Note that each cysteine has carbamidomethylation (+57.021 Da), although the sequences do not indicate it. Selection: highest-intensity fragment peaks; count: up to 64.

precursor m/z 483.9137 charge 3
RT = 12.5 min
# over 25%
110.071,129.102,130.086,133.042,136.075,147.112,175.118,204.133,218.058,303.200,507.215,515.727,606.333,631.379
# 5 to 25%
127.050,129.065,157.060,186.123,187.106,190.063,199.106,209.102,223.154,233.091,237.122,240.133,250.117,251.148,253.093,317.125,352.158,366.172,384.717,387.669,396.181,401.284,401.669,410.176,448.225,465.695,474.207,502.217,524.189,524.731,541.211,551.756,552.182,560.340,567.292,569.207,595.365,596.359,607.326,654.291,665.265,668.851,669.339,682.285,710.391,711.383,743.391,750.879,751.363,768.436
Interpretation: CGVDHIHAGTVVGK
Assignment confidence: 99%
Lower-ranked matches: none found
Mods: only the fixed ones
Precursor mass error: -0.1 ppm
Backbone bonds with an ion: 11 of 13
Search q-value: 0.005
Source protein: Ribulose bisphosphate carboxylase large chain (rbcL, Q9TK52)
Protein positions: 324-337
Organism: Phaeodactylum tricornutum
Termini: one end was not made by the enzyme
Stretches of unproven order: C1-G2, D4-H5
Marked peaks: 110.071 = Imm-H, 129.065 = AG internal, 129.102 = y1-H2O, 130.086 = y1-NH3, 133.042 = a1, 147.112 = y1, 186.123 = y2-H2O, 187.106 = y2-NH3, 190.063 = a2, 204.133 = y2, 209.102 = HA internal, 218.058 = b2, 223.154 = HI-CO internal, 251.148 = HI internal, 253.093 = DH internal, 303.200 = y3, 317.125 = b3, 352.158 = VDH internal, 366.172 = DHI internal, 384.717 = y8++, 410.176 = b7++, 474.207 = b9++, 515.727 = b10-H2O++, 524.731 = b10++, 541.211 = a5, 560.340 = y6, 567.292 = y11++, 569.207 = b5, 631.379 = y7, 682.285 = b6, 768.436 = y8

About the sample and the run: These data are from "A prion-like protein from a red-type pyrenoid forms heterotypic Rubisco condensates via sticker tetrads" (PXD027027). Species sampled: Phaeodactylum tricornutum CCAP 1055/1. Sample conditions: strain: CCAP 1055/1; material: cells, soluble lysate fraction; extract: anti-Rubisco co-immunoprecipitation; treatment: DSP crosslinking. Protein digestion was performed with trypsin. Setup: Q Exactive, HCD.